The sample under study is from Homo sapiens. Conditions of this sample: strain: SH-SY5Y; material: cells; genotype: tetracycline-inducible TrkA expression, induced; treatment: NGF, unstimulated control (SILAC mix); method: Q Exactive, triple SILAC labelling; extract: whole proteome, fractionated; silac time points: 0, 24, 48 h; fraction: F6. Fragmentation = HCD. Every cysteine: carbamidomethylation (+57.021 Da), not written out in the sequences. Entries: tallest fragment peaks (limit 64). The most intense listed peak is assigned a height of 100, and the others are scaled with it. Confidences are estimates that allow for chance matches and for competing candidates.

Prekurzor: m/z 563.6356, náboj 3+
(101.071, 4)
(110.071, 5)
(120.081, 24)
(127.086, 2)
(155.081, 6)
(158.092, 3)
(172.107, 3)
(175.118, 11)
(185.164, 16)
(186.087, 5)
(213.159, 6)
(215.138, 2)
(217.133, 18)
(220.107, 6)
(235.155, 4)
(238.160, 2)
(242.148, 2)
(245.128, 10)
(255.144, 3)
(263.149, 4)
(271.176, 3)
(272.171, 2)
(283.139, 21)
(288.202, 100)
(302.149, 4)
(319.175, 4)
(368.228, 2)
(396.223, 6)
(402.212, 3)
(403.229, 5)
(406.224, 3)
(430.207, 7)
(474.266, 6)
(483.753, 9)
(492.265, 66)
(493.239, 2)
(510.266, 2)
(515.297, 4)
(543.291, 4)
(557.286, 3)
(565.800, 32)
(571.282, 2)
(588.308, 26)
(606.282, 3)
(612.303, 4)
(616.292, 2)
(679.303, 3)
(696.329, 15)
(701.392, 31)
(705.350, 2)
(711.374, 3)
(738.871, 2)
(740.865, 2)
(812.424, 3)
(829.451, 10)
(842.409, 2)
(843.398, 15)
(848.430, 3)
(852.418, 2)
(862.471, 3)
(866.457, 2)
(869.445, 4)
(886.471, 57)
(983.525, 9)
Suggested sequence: TTSLRFPGQLNADLR
ID confidence: 90%
Annotated peaks:
101.071,imm(Q)
120.081,imm(F)
127.086,internal PG-CO
155.081,internal PG
158.092,y1-NH3+
175.118,y1+
186.087,internal GQ
217.133,internal FP-CO
242.148,internal QL
245.128,internal FP
271.176,y2-NH3+
283.139,internal PGQ
288.202,y2+
302.149,internal FPG
396.223,internal PGQL
403.229,y3+
406.224,y7-H2O++
430.207,internal FPGQ
474.266,y4+
483.753,y9-NH3++
492.265,y9++
510.266,internal PGQLN
557.286,y10-NH3++
565.800,y10++
571.282,y5-NH3+
588.308,y5+
701.392,y6+
812.424,y7-NH3+
829.451,y7+
869.445,y8-NH3+
886.471,y8+
983.525,y9+